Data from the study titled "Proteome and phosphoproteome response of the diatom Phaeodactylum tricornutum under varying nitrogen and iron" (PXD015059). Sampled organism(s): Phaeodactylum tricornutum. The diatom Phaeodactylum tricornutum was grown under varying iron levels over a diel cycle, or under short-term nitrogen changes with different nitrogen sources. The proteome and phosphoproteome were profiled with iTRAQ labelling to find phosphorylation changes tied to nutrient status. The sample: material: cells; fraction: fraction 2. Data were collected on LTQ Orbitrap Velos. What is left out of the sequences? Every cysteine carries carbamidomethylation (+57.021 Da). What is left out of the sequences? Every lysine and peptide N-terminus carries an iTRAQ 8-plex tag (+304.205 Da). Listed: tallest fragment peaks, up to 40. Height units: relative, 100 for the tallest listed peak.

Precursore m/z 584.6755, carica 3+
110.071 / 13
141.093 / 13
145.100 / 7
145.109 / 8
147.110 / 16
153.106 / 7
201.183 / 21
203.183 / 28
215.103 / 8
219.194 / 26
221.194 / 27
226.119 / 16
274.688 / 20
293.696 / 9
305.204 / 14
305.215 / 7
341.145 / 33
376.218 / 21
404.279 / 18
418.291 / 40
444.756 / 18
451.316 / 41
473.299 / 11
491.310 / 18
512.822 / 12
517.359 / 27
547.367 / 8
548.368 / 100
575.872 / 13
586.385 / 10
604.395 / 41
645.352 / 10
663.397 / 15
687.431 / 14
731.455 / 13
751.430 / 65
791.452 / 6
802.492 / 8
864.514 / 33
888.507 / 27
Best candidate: VSIM(ox)LPQDPK
Estimated confidence: confident
Mods: oxidation on M4; Formula: C64[13C]14H134N18[15N]2O22S; Intensity explained: 59%; Measured neutral mass: 1751.005 Da
Peaks accounted for:
y2: 548.368
b4: 751.430
b3: 604.395
y1: 451.316
b5: 864.514
PQD internal: 341.145
y5: 888.507
y2 2+: 274.688
b2: 491.310
b1: 404.279
y5 2+: 444.756
PQ internal: 226.119
y3: 663.397
b4-CH4SO: 687.431
b2-H2O: 473.299
b3-H2O: 586.385
whole tag: 305.215
y4: 791.452